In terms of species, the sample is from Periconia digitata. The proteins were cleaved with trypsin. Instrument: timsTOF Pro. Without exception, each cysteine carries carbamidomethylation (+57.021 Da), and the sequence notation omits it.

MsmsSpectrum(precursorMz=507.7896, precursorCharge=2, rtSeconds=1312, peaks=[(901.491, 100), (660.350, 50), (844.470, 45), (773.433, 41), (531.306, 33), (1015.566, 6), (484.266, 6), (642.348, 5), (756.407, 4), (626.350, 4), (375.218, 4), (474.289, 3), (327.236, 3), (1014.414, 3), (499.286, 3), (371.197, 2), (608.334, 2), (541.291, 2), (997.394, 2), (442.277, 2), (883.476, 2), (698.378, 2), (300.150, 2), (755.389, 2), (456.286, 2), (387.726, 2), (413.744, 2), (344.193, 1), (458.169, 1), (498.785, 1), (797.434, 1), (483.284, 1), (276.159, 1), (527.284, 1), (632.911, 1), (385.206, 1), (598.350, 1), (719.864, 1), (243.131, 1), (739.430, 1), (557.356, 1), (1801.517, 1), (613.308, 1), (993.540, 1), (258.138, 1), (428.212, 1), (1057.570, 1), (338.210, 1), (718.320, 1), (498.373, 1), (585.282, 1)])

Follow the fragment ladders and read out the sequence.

Neutral precursor mass: 1013.565 Da, from m/z 507.7896 at charge 2+.

y ladder, read from the C-terminal end, beginning with water plus a proton (19.018):
y? 375.218: +356.200 = an unresolved gap
y? 474.289: +99.071 = V
y? 531.306: +57.017 = G
y? 660.350: +129.044 = E
y? 773.433: +113.083 = L/I
y? 844.470: +71.037 = A
y? 901.491: +57.021 = G
MH+ - last y ion: 113.08 = L/I

b ladder from the N-terminus, baseline proton = 1.007:
b? 484.266: +483.259 = an unresolved gap
b? 541.291: +57.025 = G
b? 739.430: +198.139 = tentatively V + V
Beyond the last b ion, up to the whole peptide (MH+, less water): 257.13 = tentatively A + W, or E + K, or R + T, order unknown

Between the cleavages of b 739.430 and y 375.218, by the precursor mass: 99.07 = V

Result: LGALEGVV[gap 257.13], incomplete where a mass is shown. Any L could be I.

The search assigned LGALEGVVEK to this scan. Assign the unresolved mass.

EK weighs 257.138, for the gap of 257.13.
Its calculated mass is 1013.576 Da, and the precursor gives 1013.565.

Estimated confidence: secure, 99%
Ion assignments:
243.13 LE internal
258.14 y2-H2O
300.15 LEG internal
375.22 y3
385.21 EGVV internal
474.29 y4
484.27 b5
498.79 precursor-H2O 2+
499.29 precursor-NH3 2+
531.31 y5
541.29 b6
642.35 y6-H2O
660.35 y6
739.43 b8
756.41 y7-NH3
773.43 y7
844.47 y8
883.48 y9-H2O
901.49 y9